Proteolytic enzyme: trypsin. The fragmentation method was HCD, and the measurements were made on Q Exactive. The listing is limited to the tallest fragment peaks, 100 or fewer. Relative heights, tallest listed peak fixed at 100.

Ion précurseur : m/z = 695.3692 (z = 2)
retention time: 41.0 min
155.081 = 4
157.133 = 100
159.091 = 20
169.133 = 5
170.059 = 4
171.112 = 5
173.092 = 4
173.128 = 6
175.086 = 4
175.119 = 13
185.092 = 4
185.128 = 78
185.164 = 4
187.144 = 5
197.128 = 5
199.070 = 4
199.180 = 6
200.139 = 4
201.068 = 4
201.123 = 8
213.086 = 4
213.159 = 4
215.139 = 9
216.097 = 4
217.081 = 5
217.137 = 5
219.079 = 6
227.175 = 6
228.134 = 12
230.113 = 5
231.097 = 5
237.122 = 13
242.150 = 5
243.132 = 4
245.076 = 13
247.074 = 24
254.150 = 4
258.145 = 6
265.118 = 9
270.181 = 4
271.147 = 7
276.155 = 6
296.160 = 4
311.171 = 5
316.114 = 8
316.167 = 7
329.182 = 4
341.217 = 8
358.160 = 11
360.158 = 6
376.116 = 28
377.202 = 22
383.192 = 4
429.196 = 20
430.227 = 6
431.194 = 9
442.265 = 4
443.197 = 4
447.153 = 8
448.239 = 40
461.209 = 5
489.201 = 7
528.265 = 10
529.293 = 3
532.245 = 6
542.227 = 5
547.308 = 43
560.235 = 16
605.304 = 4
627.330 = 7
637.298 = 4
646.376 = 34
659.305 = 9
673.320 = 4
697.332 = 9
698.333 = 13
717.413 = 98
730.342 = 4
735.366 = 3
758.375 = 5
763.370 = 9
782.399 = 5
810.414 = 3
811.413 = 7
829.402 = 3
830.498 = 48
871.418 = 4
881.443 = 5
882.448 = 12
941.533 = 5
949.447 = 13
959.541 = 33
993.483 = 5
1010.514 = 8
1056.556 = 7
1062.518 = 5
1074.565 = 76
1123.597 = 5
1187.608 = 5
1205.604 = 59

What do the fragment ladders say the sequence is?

Precursor neutral mass is 1388.724 Da (m/z 695.3692, charge state 2+).

Series: y; read from: C-terminus; start: water plus a proton (19.018):
y2 276.155: +257.137 = possibly E + K, or R + T
y3 377.202: +101.047 = T
y4 448.239: +71.037 = A
y5 547.308: +99.069 = V
y6 646.376: +99.068 = V
y7 717.413: +71.037 = A
y8 830.498: +113.085 = L/I
y9 959.541: +129.043 = E
y10 1074.565: +115.024 = D
y11 1205.604: +131.039 = M
What remains between the final y ion and the whole peptide (MH+)? 184.13 = possibly A + L/I

b series, read from the N-terminus, starting from a proton (1.007):
b2 185.128: +184.121 = possibly A + L/I
b3 316.167: +131.039 = M
b4 431.194: +115.027 = D
b5 560.235: +129.041 = E
b6 673.320: +113.085 = L/I

Result: <gap 184.121>MDELAVVAT<gap 257.137>, incomplete where a mass is shown. Each L may be isoleucine.

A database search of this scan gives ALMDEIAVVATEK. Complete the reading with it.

The gap of 184.121 is AL, calculated 184.121.
The gap of 257.137 is EK, calculated 257.138.
The peptide's calculated mass is 1388.722 Da.

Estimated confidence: 0.99
Fragment assignments: 155.081 is AT-18 internal | 157.133 is a2 | 171.112 is AV internal | 173.092 is AT internal | 185.128 is b2 | 213.086 is TE-18 internal | 215.139 is EI-28 internal | 217.081 is DE-28 internal | 219.079 is MD-28 internal | 231.097 is TE internal | 243.132 is EI internal | 245.076 is DE internal | 247.074 is MD internal | 258.145 is y2-18 | 270.181 is AVV internal | 276.155 is y2 | 316.167 is b3 | 341.217 is AVVA internal | 358.160 is DEI internal | 360.158 is LMD internal | 376.116 is MDE internal | 377.202 is y3 | 429.196 is DEIA internal | 430.227 is y4-18 | 431.194 is b4 | 448.239 is y4 | 489.201 is LMDE internal | 529.293 is y5-18 | 532.245 is a5 | 542.227 is b5-18 | 547.308 is y5 | 560.235 is b5 | 646.376 is y6 | 673.320 is b6 | 717.413 is y7 | 830.498 is y8 | 941.533 is y9-18 | 959.541 is y9 | 1056.556 is y10-18 | 1074.565 is y10 | 1205.604 is y11